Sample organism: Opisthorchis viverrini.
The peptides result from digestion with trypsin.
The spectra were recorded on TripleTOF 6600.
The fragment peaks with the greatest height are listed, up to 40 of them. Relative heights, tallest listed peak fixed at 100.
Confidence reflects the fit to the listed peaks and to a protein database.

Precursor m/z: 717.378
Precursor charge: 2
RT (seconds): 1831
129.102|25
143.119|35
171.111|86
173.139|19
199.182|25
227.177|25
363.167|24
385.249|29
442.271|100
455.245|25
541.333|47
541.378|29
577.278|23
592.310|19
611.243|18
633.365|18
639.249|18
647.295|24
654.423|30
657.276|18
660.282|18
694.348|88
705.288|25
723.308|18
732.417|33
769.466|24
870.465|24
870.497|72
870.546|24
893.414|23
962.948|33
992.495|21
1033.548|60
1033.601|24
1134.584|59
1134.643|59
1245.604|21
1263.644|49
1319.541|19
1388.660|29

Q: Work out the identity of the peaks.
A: 143.119 a2+; 171.111 b2+; 385.249 y3+; 442.271 y4+; 541.333 y5+; 647.295 b6-H2O+; 654.423 y6+; 870.497 y8+; 893.414 b8+; 992.495 b9+; 1033.548 y9+; 1134.584 y10+; 1263.644 y11+

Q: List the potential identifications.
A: VAETYTDLVGPLR
How sure: 99%

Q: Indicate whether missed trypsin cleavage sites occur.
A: No missed sites.